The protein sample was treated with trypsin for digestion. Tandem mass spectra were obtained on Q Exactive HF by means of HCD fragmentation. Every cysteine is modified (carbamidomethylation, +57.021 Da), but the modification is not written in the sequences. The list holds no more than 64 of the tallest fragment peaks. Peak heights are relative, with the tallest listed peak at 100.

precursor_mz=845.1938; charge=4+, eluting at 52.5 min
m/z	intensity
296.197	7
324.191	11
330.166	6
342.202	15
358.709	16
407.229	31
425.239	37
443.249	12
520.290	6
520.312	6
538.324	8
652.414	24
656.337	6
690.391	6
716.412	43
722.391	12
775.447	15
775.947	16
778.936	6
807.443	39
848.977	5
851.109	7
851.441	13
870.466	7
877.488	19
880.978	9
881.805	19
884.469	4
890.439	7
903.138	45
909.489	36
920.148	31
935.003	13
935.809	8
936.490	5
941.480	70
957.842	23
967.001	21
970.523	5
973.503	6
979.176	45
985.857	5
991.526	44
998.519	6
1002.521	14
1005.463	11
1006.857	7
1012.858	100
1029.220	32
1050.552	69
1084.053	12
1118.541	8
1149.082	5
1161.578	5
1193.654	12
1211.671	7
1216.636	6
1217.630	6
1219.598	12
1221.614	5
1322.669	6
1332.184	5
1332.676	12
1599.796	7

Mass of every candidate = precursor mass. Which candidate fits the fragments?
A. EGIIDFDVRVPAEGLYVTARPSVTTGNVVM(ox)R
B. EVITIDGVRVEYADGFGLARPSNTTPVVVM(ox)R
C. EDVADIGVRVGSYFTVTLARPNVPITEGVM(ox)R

Pick B, EVITIDGVRVEYADGFGLARPSNTTPVVVM(ox)R. Matched b and y ions: 1 for A, 21 for B and 0 for C.

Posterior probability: 99%
What each peak is: 1012.858 y28+++, 941.480 y26+++, 1050.552 y29+++, 903.138 y25+++, 979.176 y27+++, 716.412 y6+, 807.443 y15++, 425.239 b4-H2O+, 909.489 y17++, 652.414 y6-CH4SO+, 967.001 y18++, 877.488 y17-CH4SO++, 775.947 y15-CH4SO++ M+1, 358.709 y6++, 775.447 y15-CH4SO++, 342.202 b3+, 1002.521 y19++, 935.003 y18-CH4SO++, 851.441 y23+++ M+1, 722.391 y13++, 1193.654 b11-H2O+, 1084.053 y20++, 443.249 b4+, 324.191 b3-H2O+, 880.978 y16++, 538.324 b5-H2O+, 1211.671 b11+, 296.197 int(PVV), 1599.796 b15-H2O+, 851.109 y23+++, 778.936 y14++, 1217.630 y11+ M+1, 1322.669 b25-H2O++, 1216.636 y11+, 330.166 int(TID), 520.290 y4+, 690.391 y13-CH4SO++, 1221.614 b23-H2O++, 970.523 y19-CH4SO++, 848.977 y16-CH4SO++